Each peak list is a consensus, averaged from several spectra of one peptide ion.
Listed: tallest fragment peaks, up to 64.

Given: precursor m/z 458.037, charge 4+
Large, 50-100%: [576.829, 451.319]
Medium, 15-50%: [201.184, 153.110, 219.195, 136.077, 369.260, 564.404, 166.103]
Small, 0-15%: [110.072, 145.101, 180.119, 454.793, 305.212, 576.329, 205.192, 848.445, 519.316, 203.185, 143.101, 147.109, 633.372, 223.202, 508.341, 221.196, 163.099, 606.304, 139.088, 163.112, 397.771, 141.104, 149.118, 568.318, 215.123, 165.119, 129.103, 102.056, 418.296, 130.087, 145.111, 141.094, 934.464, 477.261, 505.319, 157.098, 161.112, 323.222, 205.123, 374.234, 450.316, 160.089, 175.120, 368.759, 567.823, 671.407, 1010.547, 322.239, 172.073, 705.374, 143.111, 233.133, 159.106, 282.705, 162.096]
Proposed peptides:
1) [+304.2054]-K[+304.2054]GNEDLLK[+304.2054] (confidence 99%)
Chemical formula: C60[13C]21H141N20[15N]3O23 | Cleavages seen: 7 of 7 | Source protein: L-cystine-binding protein TcyJ (tcyJ, P0AEM9) | Organism: Escherichia coli | Order not shown by the fragments: none
Fragment matches: 102.056 immonium E | 282.705 y2^2 | 305.212 tag ion | 369.260 b1^2 | 397.771 b2^2 | 451.319 y1 | 454.793 b3^2 | 519.316 b4^2 | 564.404 y2 | 567.823 b5-H2O^2 | 568.318 b5-NH3^2 | 576.829 b5^2 | 633.372 b6^2

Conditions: Sample from Escherichia coli. Precursors were fragmented using HCD.